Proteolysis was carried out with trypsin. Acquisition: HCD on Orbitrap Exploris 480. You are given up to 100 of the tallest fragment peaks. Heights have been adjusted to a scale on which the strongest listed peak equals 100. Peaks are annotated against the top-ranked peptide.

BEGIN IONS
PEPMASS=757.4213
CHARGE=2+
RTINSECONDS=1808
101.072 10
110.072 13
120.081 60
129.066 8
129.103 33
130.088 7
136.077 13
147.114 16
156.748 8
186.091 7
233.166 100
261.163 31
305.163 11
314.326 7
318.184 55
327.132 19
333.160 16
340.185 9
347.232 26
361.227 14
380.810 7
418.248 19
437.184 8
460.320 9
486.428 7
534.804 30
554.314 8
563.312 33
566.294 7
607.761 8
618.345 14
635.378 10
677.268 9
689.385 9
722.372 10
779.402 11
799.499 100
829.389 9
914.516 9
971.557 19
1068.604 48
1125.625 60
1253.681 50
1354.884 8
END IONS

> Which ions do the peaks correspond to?
147.114 -> y1 +K | 347.232 -> y3 +TV | 460.320 -> y4 +I | 799.499 -> y7 +PEL | 971.557 -> y9 +GD | 1068.604 -> y10 +P | 534.804 -> y10^2 | 1125.625 -> y11 +G | 563.312 -> y11^2 | 1253.681 -> y13 +GA | 261.163 -> b2 +FI | 318.184 -> b3 +G | 129.103 -> y1-18 | 130.088 -> y1-17 | 554.314 -> y11-18^2 | 618.345 -> y13-18^2 | 233.166 -> a2 | 101.072 -> int(GA-28) | 129.066 -> int(GA) | 186.091 -> int(GAG) | 327.132 -> int(GPGD) | 120.081 -> F immonium

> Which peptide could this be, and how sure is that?
* FIGAGPGDPELITVK [confident, 99%]

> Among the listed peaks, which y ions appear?
y1, y3, y4, y7, y9, y10, y11 and y13.

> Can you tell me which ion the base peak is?
The ion a2 accounts for m/z 233.166: the first 2 residues (FI), charge 1+, minus CO.

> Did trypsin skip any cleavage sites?
Missed sites: 0.